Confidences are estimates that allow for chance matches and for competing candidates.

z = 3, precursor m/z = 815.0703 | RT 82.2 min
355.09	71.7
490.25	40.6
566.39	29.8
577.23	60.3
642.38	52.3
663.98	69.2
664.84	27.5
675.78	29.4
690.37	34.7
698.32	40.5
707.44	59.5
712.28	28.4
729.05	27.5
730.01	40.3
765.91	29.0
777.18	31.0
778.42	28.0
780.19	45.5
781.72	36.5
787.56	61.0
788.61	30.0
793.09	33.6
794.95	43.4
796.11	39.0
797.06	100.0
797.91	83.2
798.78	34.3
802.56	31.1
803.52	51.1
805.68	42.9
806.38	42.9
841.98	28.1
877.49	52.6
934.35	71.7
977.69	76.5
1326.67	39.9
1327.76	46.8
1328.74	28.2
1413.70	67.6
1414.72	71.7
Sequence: ENLDLSDLNSSLPAAAAALSAEDR
Probability correct: 60%
Other possibilities: n/a
What each peak is:
355.09	71.7 ?
490.25	40.6 y(4)
566.39	29.8 ?
577.23	60.3 y(5)
642.38	52.3 b(12)-H2O^2+
663.98	69.2 ?
664.84	27.5 ?
675.78	29.4 ?
690.37	34.7 y(6)
698.32	40.5 ?
707.44	59.5 ?
712.28	28.4 ?
729.05	27.5 ?
730.01	40.3 ?
765.91	29.0 ?
777.18	31.0 ?
778.42	28.0 ?
780.19	45.5 ?
781.72	36.5 ?
787.56	61.0 b(7)
788.61	30.0 b(7) isotope
793.09	33.6 ?
794.95	43.4 ?
796.11	39.0 ?
797.06	100.0 ?
797.91	83.2 ?
798.78	34.3 ?
802.56	31.1 ?
803.52	51.1 ?
805.68	42.9 ?
806.38	42.9 b(16)^2+
841.98	28.1 b(17)^2+
877.49	52.6 b(18)^2+
934.35	71.7 b(19)^2+
977.69	76.5 b(20)^2+
1326.67	39.9 ?
1327.76	46.8 ?
1328.74	28.2 ?
1413.70	67.6 ?
1414.72	71.7 ?

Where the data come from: Cleaved with trypsin. MS2 fragmentation method: CID. Fragment masses are of low resolution, good to about 0.5 m/z.